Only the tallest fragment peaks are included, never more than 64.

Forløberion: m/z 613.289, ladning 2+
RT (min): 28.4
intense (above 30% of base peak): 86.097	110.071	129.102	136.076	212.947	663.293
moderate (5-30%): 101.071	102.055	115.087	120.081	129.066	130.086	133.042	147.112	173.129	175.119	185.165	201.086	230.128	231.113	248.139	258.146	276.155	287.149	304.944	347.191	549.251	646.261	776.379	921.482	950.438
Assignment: QFSSINSDAEK [0.99]
Modifications: none; Share of listed intensity explained: 57%; Cleavages seen: 6 of 10; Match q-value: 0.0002
Peak annotations: y1 at 147.112 | y2 at 276.155 | y3 at 347.191 | y5 at 549.251 | y6 at 663.293 | y7 at 776.379 | y1-H2O at 129.102 | y1-NH3 at 130.086 | y2-H2O at 258.146 | y6-NH3 at 646.261 | a1 at 101.071 | a2 at 248.139 | AE internal at 201.086 | immonium L/I at 86.097 | immonium E at 102.055 | immonium F at 120.081

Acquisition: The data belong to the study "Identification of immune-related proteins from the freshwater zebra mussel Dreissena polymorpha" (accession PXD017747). The material is from Dreissena polymorpha. The protease used was trypsin. Analysis was carried out on Q Exactive HF.